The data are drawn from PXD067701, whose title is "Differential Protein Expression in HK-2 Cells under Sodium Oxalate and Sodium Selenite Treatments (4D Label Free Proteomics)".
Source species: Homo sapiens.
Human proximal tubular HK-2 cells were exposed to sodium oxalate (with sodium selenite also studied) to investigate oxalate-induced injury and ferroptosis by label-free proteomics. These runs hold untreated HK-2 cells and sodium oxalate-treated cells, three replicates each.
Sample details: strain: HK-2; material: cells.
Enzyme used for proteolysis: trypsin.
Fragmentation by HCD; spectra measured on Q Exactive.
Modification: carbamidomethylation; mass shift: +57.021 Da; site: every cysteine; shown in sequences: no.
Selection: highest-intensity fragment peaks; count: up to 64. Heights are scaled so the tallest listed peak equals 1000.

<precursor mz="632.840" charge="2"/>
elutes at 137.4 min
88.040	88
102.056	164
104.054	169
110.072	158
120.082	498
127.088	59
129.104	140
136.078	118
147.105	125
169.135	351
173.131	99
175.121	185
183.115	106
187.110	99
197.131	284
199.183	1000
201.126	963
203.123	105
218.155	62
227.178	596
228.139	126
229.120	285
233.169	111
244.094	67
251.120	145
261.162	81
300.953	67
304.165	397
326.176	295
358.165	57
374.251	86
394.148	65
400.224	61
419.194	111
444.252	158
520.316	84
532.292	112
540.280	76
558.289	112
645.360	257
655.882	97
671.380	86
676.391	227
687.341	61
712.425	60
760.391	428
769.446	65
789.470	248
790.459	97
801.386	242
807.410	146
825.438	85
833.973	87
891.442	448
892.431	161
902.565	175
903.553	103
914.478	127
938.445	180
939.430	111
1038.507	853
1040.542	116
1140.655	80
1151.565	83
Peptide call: LLFMDLLDER
Posterior probability: 0.99
Runners-up: none
Monoisotopic mass: 1263.6533 Da; Share of listed intensity explained: 55%; Bond coverage: 7 of 9; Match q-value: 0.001; Protein: U3 small nucleolar RNA-associated protein 4 homolog (UTP4, Q969X6); Precursor neutral mass: 1263.665 Da; Termini: one end was not made by the enzyme; Order not shown by the fragments: none
Peaks accounted for: 175.121 (y1), 304.165 (y2), 419.194 (y3), 645.360 (y5), 760.391 (y6), 891.442 (y7), 1038.507 (y8), 227.178 (b2), 374.251 (b3), 199.183 (a2), 201.126 (internal DL-CO), 229.120 (internal DL), 233.169 (internal LF-CO), 261.162 (internal LF), 358.165 (internal LDE), 394.148 (internal FMD), 88.040 (imm D), 102.056 (imm E), 104.054 (imm M), 120.082 (imm F)